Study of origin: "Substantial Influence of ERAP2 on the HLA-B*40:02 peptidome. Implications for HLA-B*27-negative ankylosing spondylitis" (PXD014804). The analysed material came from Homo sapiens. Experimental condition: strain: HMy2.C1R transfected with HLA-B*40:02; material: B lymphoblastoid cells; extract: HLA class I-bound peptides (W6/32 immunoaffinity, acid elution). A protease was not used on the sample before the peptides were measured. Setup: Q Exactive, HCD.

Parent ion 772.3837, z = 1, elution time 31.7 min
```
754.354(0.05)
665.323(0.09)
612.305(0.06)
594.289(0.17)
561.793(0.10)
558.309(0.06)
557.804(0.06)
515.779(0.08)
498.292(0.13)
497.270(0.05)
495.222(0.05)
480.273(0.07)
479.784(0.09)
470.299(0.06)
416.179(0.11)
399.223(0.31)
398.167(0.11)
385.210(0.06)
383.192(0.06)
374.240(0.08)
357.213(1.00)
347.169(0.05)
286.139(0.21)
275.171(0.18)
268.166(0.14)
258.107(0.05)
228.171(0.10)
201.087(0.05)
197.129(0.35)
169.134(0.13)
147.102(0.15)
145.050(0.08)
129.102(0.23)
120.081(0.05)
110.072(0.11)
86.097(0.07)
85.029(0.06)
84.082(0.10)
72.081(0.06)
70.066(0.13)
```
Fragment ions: 357.213 is y4+ | 258.107 is b3+ | 416.179 is b5+ | 612.305 is b7+ | 497.270 is y6-H2O+ | 398.167 is b5-H2O+ | 495.222 is b6-H2O+ | 594.289 is b7-H2O+ | 665.323 is b8-H2O+ | 268.166 is int. PVA | 70.066 is imm(P) | 72.081 is imm(V)
Proposed peptide: GEAGTPVAA (prob. 90%)
Modifications: none; Molecular formula: C32H53N9O13; Calculated monoisotopic mass: 771.3763 Da; Mass error: +0.2 ppm; Matched intensity: 39%; Bonds covered: 3 of 8; Protein: Numb-like protein (NUMBL, Q9Y6R0); Residues: 275-283; Species: Homo sapiens; Observed mass: 771.376 Da; Order not fixed by the main ion series: G1-A3, G4-T5, P6-V7